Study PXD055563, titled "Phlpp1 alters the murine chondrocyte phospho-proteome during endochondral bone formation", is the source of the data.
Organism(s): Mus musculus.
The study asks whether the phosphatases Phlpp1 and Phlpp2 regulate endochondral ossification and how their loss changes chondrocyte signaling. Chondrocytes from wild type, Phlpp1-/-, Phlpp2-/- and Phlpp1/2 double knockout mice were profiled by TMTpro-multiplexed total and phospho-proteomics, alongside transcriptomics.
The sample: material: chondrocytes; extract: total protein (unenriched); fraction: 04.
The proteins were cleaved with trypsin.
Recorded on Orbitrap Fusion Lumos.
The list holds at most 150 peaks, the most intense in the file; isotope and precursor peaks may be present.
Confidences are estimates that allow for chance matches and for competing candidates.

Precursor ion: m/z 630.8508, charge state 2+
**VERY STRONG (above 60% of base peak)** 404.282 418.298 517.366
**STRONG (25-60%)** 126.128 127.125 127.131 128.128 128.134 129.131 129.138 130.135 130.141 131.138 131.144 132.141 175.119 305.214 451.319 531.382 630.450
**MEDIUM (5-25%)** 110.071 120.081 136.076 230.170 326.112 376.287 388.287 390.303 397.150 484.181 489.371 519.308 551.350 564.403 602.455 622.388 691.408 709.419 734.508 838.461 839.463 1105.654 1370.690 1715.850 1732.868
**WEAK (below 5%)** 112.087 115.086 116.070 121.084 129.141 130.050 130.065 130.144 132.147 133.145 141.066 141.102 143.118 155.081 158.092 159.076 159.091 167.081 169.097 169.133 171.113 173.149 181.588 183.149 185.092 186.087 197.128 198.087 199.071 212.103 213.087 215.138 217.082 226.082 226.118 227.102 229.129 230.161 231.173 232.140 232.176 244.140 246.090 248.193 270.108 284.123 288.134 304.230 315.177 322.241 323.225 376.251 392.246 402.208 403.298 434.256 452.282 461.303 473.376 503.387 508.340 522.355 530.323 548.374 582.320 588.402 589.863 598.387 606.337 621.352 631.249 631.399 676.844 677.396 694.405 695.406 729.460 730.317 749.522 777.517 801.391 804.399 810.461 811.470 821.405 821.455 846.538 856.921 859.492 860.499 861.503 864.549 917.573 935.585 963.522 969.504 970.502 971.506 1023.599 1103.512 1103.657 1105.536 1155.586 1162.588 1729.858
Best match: [+304.2071]-IIVFSAC[+47.9847]R (confidence 90%)
Precursor error: +0.2 ppm; Intensity explained: 57%; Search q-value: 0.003; Source protein: Rho GTPase-activating protein 1 (Arhgap1, Q5FWK3); Organism: Mus musculus; Observed mass: 1259.687 Da
Annotation: 175.119 -> y1, 326.112 -> y2, 397.150 -> y3, 484.181 -> y4, 730.317 -> y6, 418.298 -> b1, 531.382 -> b2, 777.517 -> b4, 864.549 -> b5, 935.585 -> b6, 158.092 -> y1-NH3, 846.538 -> b5-H2O, 917.573 -> b6-H2O, 390.303 -> a1, 503.387 -> a2, 602.455 -> a3, 749.522 -> a4, 112.087 -> imm R-NH3, 120.081 -> imm F, 305.214 -> tag ion, 126.128 -> tag reporter, 127.125 -> tag reporter, 127.131 -> tag reporter, 128.128 -> tag reporter, 128.134 -> tag reporter, 129.131 -> tag reporter, 129.138 -> tag reporter, 129.141 -> tag reporter, 130.135 -> tag reporter, 130.141 -> tag reporter, 130.144 -> tag reporter, 131.138 -> tag reporter, 131.144 -> tag reporter, 132.141 -> tag reporter, 132.147 -> tag reporter, 133.145 -> tag reporter, 121.084 -> imm F 13C